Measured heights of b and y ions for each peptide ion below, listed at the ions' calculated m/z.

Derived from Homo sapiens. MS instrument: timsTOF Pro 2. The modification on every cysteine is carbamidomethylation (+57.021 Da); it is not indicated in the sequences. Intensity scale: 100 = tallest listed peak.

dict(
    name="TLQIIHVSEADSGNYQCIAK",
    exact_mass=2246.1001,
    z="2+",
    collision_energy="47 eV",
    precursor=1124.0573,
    data={343.20: (55, "b3"), 456.28: (45, "b4"), 491.26: (52, "y4"), 619.32: (100, "y5"), 706.42: (50, "b6"), 782.39: (52, "y6"), 805.49: (25, "b7"), 1092.60: (25, "b10"), 1207.63: (23, "b11"), 1541.69: (25, "y14"), 1678.75: (23, "y15")}
)

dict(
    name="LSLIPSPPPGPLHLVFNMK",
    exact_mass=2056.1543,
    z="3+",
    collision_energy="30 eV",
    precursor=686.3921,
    data={314.21: (88, "b3"), 427.29: (41, "b4"), 539.26: (9, "y4"), 626.85: (19, "y11^2+"), 675.37: (26, "y12^2+"), 723.90: (100, "y13^2+"), 767.42: (35, "y14^2+"), 815.94: (26, "y15^2+"), 972.54: (18, "y18^2+"), 1098.61: (46, "y9"), 1252.69: (42, "y11"), 1349.74: (19, "y12")}
)

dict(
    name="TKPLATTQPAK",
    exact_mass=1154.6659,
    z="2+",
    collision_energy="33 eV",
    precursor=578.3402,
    data={218.15: (6, "y2"), 230.15: (6, "b2"), 315.20: (10, "y3"), 327.20: (1, "b3"), 440.29: (6, "b4"), 443.26: (8, "y4"), 511.32: (3, "b5"), 544.31: (15, "y5"), 612.37: (1, "b6"), 645.36: (35, "y6"), 713.42: (10, "b7"), 716.39: (68, "y7"), 829.48: (23, "y8"), 841.48: (14, "b8"), 926.53: (100, "y9")}
)

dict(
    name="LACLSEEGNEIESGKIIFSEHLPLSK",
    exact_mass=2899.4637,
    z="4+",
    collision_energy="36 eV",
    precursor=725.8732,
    data={234.14: (31, "y2"), 345.16: (69, "b3"), 347.23: (46, "y3"), 347.72: (16, "y6^2+"), 444.28: (94, "y4"), 455.75: (39, "y8^2+"), 458.24: (100, "b4"), 529.29: (16, "y9^2+"), 557.37: (17, "y5"), 642.37: (37, "y11^2+"), 674.32: (71, "b6"), 694.42: (33, "y6"), 706.42: (47, "y12^2+"), 778.45: (33, "y14^2+"), 803.36: (54, "b7"), 823.47: (69, "y7"), 842.97: (87, "y15^2+"), 910.50: (37, "y8"), 964.03: (79, "y17^2+"), 974.42: (67, "b9"), 1049.56: (17, "y19^2+"), 1057.57: (30, "y9"), 1103.47: (16, "b10"), 1114.08: (16, "y20^2+"), 1170.65: (47, "y10"), 1178.61: (47, "y21^2+"), 1222.12: (60, "y22^2+")}
)

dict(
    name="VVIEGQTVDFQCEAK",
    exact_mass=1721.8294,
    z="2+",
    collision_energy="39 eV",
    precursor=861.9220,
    data={199.14: (77, "b2"), 312.23: (97, "b3"), 441.27: (81, "b4"), 498.29: (97, "b5"), 507.22: (70, "y4"), 626.35: (92, "b6"), 635.28: (94, "y5"), 727.40: (16, "b7"), 782.35: (41, "y6"), 826.47: (72, "b8"), 897.38: (100, "y7"), 941.49: (23, "b9"), 996.45: (78, "y8"), 1088.56: (52, "b10"), 1097.49: (73, "y9"), 1216.62: (41, "b11"), 1225.55: (36, "y10"), 1282.57: (77, "y11"), 1411.62: (47, "y12"), 1524.70: (36, "y13"), 1576.73: (50, "b14")}
)

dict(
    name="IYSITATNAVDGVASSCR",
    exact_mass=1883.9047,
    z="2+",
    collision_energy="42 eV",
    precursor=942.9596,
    data={277.15: (29, "b2"), 335.15: (41, "y2"), 364.19: (51, "b3"), 422.18: (44, "y3"), 477.27: (28, "b4"), 509.21: (100, "y4"), 578.32: (46, "b5"), 580.25: (62, "y5"), 649.36: (28, "b6"), 679.32: (43, "y6"), 736.34: (35, "y7"), 750.40: (34, "b7"), 851.37: (37, "y8"), 864.45: (32, "b8"), 935.48: (8, "b9"), 950.44: (23, "y9"), 1021.47: (23, "y10"), 1034.55: (27, "b10"), 1135.52: (44, "y11"), 1149.58: (28, "b11"), 1206.60: (7, "b12"), 1236.56: (21, "y12"), 1305.67: (17, "b13"), 1307.60: (67, "y13"), 1376.71: (26, "b14"), 1408.65: (38, "y14"), 1521.73: (7, "y15"), 1608.76: (17, "y16")}
)